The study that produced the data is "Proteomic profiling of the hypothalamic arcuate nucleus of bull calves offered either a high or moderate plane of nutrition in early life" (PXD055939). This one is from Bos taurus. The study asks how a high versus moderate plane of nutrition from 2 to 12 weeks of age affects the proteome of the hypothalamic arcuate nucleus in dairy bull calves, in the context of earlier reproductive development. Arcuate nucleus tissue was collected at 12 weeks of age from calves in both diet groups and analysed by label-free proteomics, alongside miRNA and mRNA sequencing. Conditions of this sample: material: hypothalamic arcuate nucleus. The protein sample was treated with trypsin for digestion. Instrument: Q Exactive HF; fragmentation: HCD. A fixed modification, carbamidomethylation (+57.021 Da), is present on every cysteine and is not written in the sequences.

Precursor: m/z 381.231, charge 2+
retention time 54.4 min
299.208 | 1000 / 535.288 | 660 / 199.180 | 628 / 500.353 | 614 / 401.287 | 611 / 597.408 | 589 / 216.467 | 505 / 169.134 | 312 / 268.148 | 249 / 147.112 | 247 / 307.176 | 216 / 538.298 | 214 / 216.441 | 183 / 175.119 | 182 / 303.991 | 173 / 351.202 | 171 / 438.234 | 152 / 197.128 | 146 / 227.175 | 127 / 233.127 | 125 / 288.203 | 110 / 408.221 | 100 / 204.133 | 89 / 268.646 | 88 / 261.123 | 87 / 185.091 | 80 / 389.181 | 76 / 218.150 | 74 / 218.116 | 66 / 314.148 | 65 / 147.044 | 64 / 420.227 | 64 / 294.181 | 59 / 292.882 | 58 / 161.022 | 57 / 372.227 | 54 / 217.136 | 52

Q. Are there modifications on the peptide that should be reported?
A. No reportable modification.

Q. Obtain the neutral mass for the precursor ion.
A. Evaluating 2 × (m/z − 1.00728) gives 760.447 Da.

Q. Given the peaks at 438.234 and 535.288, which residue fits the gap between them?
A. The match is proline (P): gap 97.054, residue mass 97.053.

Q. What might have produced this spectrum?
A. LLPSFGK, 98%

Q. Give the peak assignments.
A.
y1 147.112
a2 199.180
y2 204.133
b2 227.175
y5++ 268.148
y3 351.202
prec-H2O++ 372.227
PSFG internal 389.181
y4-H2O 420.227
y4 438.234
y5 535.288

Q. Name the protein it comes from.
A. AMP deaminase (AMPD3, E1BA23), residues 494 to 500.

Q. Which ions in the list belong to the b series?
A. b2.

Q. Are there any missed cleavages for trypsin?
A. Missed cleavages: none.

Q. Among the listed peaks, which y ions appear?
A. y1, y2, y3, y4 and y5.